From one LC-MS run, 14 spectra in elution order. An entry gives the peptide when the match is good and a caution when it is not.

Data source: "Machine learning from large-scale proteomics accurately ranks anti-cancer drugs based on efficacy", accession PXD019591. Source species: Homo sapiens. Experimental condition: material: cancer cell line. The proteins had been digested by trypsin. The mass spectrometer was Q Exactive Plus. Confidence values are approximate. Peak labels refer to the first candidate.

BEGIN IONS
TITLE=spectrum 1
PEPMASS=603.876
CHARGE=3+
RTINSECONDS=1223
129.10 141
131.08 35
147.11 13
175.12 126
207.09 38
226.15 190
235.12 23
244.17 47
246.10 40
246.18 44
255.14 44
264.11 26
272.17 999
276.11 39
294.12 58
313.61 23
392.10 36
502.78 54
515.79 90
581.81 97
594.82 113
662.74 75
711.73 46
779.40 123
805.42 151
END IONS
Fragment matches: 175.12 [y1]; 207.09 [b2-H3PO4]; 235.12 [int(PH)]; 255.14 [y2-NH3]; 272.17 [y2]; 294.12 [b3-H3PO4]; 313.61 [b5²⁺]; 392.10 [b3]
Peptide candidates: {"HS(ph)SPHQS(ph)EDEEDPR": 0.50, "HSS(ph)PHQS(ph)EDEEDPR": 0.40}
The site of the modification is ambiguous.
Protein's organism: Homo sapiens | Measured neutral mass: 1808.606 Da

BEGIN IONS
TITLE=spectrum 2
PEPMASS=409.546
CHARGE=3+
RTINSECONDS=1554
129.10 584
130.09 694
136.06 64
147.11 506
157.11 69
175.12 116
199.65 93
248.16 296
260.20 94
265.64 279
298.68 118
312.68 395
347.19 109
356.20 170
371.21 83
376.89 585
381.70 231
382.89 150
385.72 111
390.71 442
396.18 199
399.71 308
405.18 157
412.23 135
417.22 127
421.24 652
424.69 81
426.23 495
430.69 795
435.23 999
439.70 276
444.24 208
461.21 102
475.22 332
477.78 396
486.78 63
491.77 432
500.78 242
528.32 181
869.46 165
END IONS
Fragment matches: 129.10 [y1-H2O]; 130.09 [y1-NH3]; 147.11 [y1]; 157.11 [b2²⁺]; 248.16 [b4-H3PO4²⁺]; 260.20 [y2]; 312.68 [b5-H3PO4²⁺]; 356.20 [b6-H3PO4²⁺]; 376.89 [precursor-H3PO4³⁺]; 396.18 [b6-H2O²⁺]; 399.71 [b7-H3PO4²⁺]; 405.18 [b6²⁺]; 435.23 [b8-H3PO4²⁺]; 439.70 [b7-H2O²⁺]; 475.22 [b8-H2O²⁺]; 486.78 [y9-H3PO4²⁺]; 491.77 [b9-H3PO4²⁺]; 869.46 [b8-H3PO4]
Peptide candidates: {"RRLS(ph)ESSALK": 0.98}
Backbone bonds with an ion: 4 of 9 | Protein's organism: Homo sapiens | Measured neutral mass: 1225.616 Da

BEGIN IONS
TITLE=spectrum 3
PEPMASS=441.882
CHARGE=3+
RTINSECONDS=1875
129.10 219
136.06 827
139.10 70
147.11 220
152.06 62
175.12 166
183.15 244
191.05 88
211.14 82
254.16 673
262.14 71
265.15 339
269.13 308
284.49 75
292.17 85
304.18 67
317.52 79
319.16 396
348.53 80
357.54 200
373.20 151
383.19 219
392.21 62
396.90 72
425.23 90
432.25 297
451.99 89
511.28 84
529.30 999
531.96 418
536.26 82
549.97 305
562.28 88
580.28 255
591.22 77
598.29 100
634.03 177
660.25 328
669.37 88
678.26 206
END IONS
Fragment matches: 129.10 [y1-H2O]; 147.11 [y1]; 183.15 [int(PL-CO)]; 211.14 [int(PL)]; 254.16 [b2]; 262.14 [y2]; 265.15 [y5²⁺]; 319.16 [y3]; 383.19 [int(PLGD)]; 432.25 [y4]; 511.28 [y5-H2O]; 529.30 [y5]; 598.29 [b6-H3PO4]; 678.26 [b6-H2O]
Peptide candidates: {"RPS(ph)STSVPLGDK": 0.45, "RPSS(ph)TSVPLGDK": 0.35, "RPSST(ph)SVPLGDK": 0.10, "RPSSTS(ph)VPLGDK": 0.05}
The site of the modification is ambiguous.
Protein's organism: Homo sapiens | Measured neutral mass: 1322.624 Da

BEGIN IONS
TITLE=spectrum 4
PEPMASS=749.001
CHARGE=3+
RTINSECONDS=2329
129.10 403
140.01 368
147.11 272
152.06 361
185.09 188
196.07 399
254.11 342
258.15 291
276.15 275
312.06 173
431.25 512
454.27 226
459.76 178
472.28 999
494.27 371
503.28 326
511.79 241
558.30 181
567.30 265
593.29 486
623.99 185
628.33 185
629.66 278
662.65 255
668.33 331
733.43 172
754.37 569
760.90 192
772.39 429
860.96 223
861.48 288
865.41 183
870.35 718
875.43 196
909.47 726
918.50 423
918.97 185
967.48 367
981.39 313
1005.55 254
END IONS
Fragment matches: 129.10 [y1-H2O]; 147.11 [y1]; 185.09 [int(PS)]; 258.15 [y2-H2O]; 276.15 [y2]; 312.06 [b3]; 454.27 [int(PSIR)]; 472.28 [y4]; 503.28 [b10-H3PO4²⁺]; 628.33 [y6-H3PO4]; 772.39 [y8-H3PO4]; 870.35 [y8]; 875.43 [y16²⁺]; 918.50 [y18-H3PO4²⁺]; 967.48 [y18²⁺]; 981.39 [y9-NH3]; 1005.55 [b10-H3PO4]
Peptide candidates: {"GSS(ph)PSIRPIQGSQGSSS(ph)PVEK": 0.60, "GSS(ph)PSIRPIQGSQGSS(ph)SPVEK": 0.20, "GS(ph)SPSIRPIQGSQGSSS(ph)PVEK": 0.05}
The site of the modification is ambiguous.
Protein's organism: Homo sapiens | Measured neutral mass: 2243.981 Da

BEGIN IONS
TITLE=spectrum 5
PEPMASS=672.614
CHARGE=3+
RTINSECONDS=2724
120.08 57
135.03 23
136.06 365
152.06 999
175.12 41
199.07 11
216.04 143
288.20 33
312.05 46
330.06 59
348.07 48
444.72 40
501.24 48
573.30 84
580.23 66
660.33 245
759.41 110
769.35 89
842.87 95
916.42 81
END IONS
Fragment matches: 120.08 [F immonium]; 175.12 [y1]; 199.07 [b2-NH3]; 216.04 [Y(ph) immonium]; 288.20 [y2]; 501.24 [b4]; 573.30 [y5-H3PO4]; 580.23 [b9²⁺]; 660.33 [y6-H3PO4]; 769.35 [b7]; 916.42 [b8]
Peptide candidates: {"SQERPGNFY(ph)VSS(ph)ESIR": 0.45, "SQERPGNFY(ph)VSSES(ph)IR": 0.45, "SQERPGNFY(ph)VS(ph)SESIR": 0.05}
The site of the modification is ambiguous.
Protein's organism: Homo sapiens | Measured neutral mass: 2014.820 Da

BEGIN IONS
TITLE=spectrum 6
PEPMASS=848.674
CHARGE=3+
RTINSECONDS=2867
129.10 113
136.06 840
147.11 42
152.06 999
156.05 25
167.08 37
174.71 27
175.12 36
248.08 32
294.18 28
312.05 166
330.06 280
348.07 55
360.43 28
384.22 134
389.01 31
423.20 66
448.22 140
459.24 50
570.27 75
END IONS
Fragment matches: 129.10 [y1-H2O]; 147.11 [y1]; 384.22 [y4-CH4SO]; 423.20 [b4]; 448.22 [y4]; 459.24 [b8²⁺]; 570.27 [b5]
Peptide candidates: {"DGLHFLPHASSSAQS(ph)PC(cam)GS(ph)PGM(ox)K": 0.35, "DGLHFLPHASSS(ph)AQSPC(cam)GS(ph)PGM(ox)K": 0.05, "DGLHFLPHASS(ph)SAQSPC(cam)GS(ph)PGM(ox)K": 0.05}
The site of the modification is ambiguous.
Measured neutral mass: 2543.000 Da

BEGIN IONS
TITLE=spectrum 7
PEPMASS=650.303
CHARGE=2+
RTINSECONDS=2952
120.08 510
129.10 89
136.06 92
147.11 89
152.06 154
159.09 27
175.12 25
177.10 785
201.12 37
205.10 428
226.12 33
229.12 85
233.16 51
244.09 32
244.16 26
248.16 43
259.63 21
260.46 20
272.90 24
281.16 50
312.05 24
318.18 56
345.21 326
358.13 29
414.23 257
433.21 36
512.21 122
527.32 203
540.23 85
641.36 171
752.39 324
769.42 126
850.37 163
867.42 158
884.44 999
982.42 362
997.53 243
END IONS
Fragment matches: 120.08 [F immonium]; 129.10 [y1-H2O]; 147.11 [y1]; 177.10 [a2]; 201.12 [int(ID-CO)]; 205.10 [b2]; 229.12 [int(ID)]; 244.09 [int(DQ)]; 248.16 [y2]; 318.18 [b3]; 345.21 [y3]; 358.13 [int(DQN)]; 414.23 [y4-H3PO4]; 433.21 [b4]; 512.21 [y4]; 527.32 [y5-H3PO4]; 641.36 [y6-H3PO4]; 769.42 [y7-H3PO4]; 850.37 [y7-NH3]; 884.44 [y8-H3PO4]; 982.42 [y8]; 997.53 [y9-H3PO4]
Peptide candidates: {"GFIDQNLS(ph)PTK": 0.99}
Backbone bonds with an ion: 7 of 10 | Protein's organism: Homo sapiens | Measured neutral mass: 1298.591 Da

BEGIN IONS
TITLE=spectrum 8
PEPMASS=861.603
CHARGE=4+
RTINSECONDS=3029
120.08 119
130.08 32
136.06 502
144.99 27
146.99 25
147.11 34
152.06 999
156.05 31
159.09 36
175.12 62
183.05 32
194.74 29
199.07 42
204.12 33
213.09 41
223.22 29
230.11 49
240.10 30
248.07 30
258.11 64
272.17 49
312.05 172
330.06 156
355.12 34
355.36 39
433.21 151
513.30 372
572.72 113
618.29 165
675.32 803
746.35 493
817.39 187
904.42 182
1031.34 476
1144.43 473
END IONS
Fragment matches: 120.08 [F immonium]; 175.12 [y1]; 230.11 [int(TQ)]; 433.21 [y4]; 572.72 [b10²⁺]; 618.29 [y6]; 675.32 [y7]; 746.35 [y8]; 817.39 [y9]; 904.42 [y10]; 1031.34 [b9]; 1144.43 [b10]
Peptide candidates: {"RGS(ph)DASDFDLLETQSAC(cam)SDTSESSAAGGQGNSR": 0.45, "RGSDAS(ph)DFDLLETQSAC(cam)SDTSESSAAGGQGNSR": 0.45}
The site of the modification is ambiguous.
Protein's organism: Homo sapiens | Measured neutral mass: 3442.383 Da

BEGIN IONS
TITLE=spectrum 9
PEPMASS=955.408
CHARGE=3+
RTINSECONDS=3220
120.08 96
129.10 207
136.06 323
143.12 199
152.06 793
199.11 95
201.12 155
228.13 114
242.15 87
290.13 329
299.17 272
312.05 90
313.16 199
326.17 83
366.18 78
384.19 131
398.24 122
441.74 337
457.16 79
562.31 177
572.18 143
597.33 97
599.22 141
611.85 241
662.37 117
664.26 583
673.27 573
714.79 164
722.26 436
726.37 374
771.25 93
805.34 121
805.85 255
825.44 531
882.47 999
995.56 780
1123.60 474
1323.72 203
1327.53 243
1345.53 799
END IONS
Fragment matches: 199.11 [int(TP)]; 201.12 [int(VT)]; 228.13 [int(QV)]; 242.15 [int(IQ)]; 299.17 [b6²⁺]; 326.17 [int(PVE)]; 384.19 [b4-NH3]; 398.24 [int(VGIQ)]; 441.74 [b9²⁺]; 457.16 [int(PEDD)]; 562.31 [b11²⁺]; 572.18 [int(PEDDD)]; 597.33 [b6]; 599.22 [y5-H3PO4]; 611.85 [b12²⁺]; 662.37 [b13²⁺]; 722.26 [y12-H3PO4²⁺]; 726.37 [b7]; 771.25 [y12²⁺]; 825.44 [b8]; 882.47 [b9]; 995.56 [b10]; 1123.60 [b11]; 1323.72 [b13]; 1345.53 [b24²⁺]
Peptide candidates: {"KASNPVEVGIQVTPEDDDC(cam)LS(ph)TSS(ph)R": 0.25, "KASNPVEVGIQVTPEDDDC(cam)LS(ph)TS(ph)SR": 0.20, "KASNPVEVGIQVTPEDDDC(cam)LS(ph)T(ph)SSR": 0.15, "KASNPVEVGIQVTPEDDDC(cam)LSTS(ph)S(ph)R": 0.10}
The site of the modification is ambiguous.
Measured neutral mass: 2863.202 Da

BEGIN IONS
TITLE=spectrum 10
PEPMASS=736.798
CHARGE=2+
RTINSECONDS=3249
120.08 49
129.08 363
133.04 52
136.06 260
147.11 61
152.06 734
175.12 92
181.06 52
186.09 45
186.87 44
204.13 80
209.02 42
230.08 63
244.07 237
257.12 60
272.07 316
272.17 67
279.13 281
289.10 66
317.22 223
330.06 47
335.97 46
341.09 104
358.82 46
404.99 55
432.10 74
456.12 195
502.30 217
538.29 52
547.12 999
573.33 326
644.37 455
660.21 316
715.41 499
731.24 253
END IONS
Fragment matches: 133.04 [C(cam) immonium]; 147.11 [y1]; 186.09 [int(GQ)]; 204.13 [y2]; 257.12 [int(AGQ)]; 272.07 [b2-H3PO4]; 317.22 [y3]; 432.10 [b3-H3PO4]; 502.30 [y5]; 547.12 [b4-H3PO4]; 573.33 [y6]; 644.37 [y7]; 660.21 [b5-H3PO4]; 715.41 [y8]; 731.24 [b6-H3PO4]
Peptide candidates: {"(ac)-S(ph)C(cam)C(cam)DLAAAGQLGK": 0.99}
Backbone bonds with an ion: 7 of 12 | Protein's organism: Homo sapiens | Measured neutral mass: 1471.581 Da

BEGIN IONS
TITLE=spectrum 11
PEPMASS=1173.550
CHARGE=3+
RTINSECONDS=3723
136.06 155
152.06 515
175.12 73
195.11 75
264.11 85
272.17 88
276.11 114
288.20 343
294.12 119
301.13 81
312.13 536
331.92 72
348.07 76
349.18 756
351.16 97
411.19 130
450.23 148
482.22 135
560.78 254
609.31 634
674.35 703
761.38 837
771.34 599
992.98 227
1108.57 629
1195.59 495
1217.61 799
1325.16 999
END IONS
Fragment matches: 175.12 [y1]; 294.12 [b3-H2O]; 301.13 [int(HY)]; 312.13 [b3]; 349.18 [y3]; 674.35 [y6]; 761.38 [y7]; 771.34 [b8-H3PO4]; 992.98 [y19²⁺]; 1108.57 [y10]; 1195.59 [y11]
Peptide candidates: {"SSHYGGS(ph)LPNVNQIGSGLAEFQSPLHSPLDSSR": 0.80}
Measured neutral mass: 3517.628 Da

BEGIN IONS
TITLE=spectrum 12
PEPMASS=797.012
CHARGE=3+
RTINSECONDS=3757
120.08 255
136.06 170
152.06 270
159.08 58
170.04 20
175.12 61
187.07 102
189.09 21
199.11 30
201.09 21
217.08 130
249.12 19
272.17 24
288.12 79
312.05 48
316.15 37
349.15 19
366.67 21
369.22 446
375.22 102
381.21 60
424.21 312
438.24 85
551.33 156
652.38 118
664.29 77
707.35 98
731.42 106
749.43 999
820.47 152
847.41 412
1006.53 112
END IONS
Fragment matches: 120.08 [F immonium]; 159.08 [int(TG)]; 175.12 [y1]; 187.07 [int(GE)]; 189.09 [a2]; 199.11 [int(PT)]; 201.09 [int(EA)]; 217.08 [b2]; 249.12 [int(FT)]; 272.17 [y2]; 288.12 [int(TGE)]; 316.15 [b3]; 349.15 [int(SNF)]; 366.67 [y6-H2O²⁺]; 369.22 [y3]; 375.22 [y7-H3PO4²⁺]; 424.21 [y7²⁺]; 438.24 [y4-H3PO4]; 551.33 [y5-H3PO4]; 652.38 [y6-H3PO4]; 664.29 [b6]; 749.43 [y7-H3PO4]; 820.47 [y8-H3PO4]; 847.41 [y7]; 1006.53 [y10-H3PO4]
Peptide candidates: {"TDVSNFDEEFTGEAPTLS(ph)PPR": 0.99}
Backbone bonds with an ion: 7 of 20 | Protein's organism: Homo sapiens | Measured neutral mass: 2388.014 Da

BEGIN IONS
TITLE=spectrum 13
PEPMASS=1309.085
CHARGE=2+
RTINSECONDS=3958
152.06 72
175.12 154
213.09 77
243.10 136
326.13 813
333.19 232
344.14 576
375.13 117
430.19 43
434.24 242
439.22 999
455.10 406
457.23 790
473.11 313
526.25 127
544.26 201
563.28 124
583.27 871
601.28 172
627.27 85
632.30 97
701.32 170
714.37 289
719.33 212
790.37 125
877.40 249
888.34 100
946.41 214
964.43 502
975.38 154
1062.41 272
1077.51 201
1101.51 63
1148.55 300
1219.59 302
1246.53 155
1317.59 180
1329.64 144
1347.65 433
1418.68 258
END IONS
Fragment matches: 175.12 [y1]; 243.10 [b2]; 326.13 [b3-H2O]; 333.19 [y3]; 344.14 [b3]; 434.24 [y4]; 439.22 [b4-H2O]; 457.23 [b4]; 526.25 [b5-H2O]; 544.26 [b5]; 563.28 [y5]; 583.27 [b6-H2O]; 601.28 [b6]; 632.30 [y6-H3PO4]; 714.37 [b7]; 719.33 [y7-H3PO4]; 790.37 [y8-H3PO4]; 877.40 [y9-H3PO4]; 888.34 [y8]; 964.43 [y10-H3PO4]; 975.38 [y9]; 1062.41 [y10]; 1077.51 [y11-H3PO4]; 1101.51 [b12]; 1148.55 [y12-H3PO4]; 1219.59 [y13-H3PO4]; 1246.53 [y12]; 1347.65 [y15-H3PO4]; 1418.68 [y16-H3PO4]
Peptide candidates: {"(ac)-AETLSGLGDSGAAGAAALSSASS(ph)ETGTR": 0.90, "(ac)-AETLSGLGDSGAAGAAALSSAS(ph)SETGTR": 0.05}
The site of the modification is ambiguous.
Backbone bonds with an ion: 15 of 27 | Protein's organism: Homo sapiens | Measured neutral mass: 2616.155 Da

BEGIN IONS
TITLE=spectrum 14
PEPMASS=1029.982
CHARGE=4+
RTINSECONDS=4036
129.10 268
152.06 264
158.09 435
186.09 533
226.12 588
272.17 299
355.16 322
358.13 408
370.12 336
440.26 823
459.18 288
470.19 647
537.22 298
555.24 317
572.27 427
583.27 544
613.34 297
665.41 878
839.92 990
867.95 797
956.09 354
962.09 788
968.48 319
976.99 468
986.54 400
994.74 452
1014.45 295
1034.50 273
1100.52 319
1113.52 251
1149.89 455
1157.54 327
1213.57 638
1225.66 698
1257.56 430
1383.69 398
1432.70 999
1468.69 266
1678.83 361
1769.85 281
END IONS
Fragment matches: 158.09 [a2]; 186.09 [b2]; 226.12 [int(PQ)]; 272.17 [y2]; 355.16 [int(PQE)]; 358.13 [b4]; 440.26 [y4]; 459.18 [b5]; 470.19 [int(PQED)]; 555.24 [b6-NH3]; 572.27 [b6]; 583.27 [int(PQEDL)]; 613.34 [y12-H3PO4²⁺]; 665.41 [y6]; 839.92 [y15-H3PO4²⁺]; 986.54 [y9]; 1100.52 [y19-H3PO4²⁺]; 1213.57 [y21-H3PO4²⁺]; 1225.66 [y12-H3PO4]; 1468.69 [y13-H3PO4]; 1678.83 [y15-H3PO4]
Peptide candidates: {"NAGDTLPQEDLPLTKPEMFENPLY(ph)GS(ph)LSSFPKPAPR": 0.90}
Backbone bonds with an ion: 8 of 35 | Protein's organism: Homo sapiens | Measured neutral mass: 4115.899 Da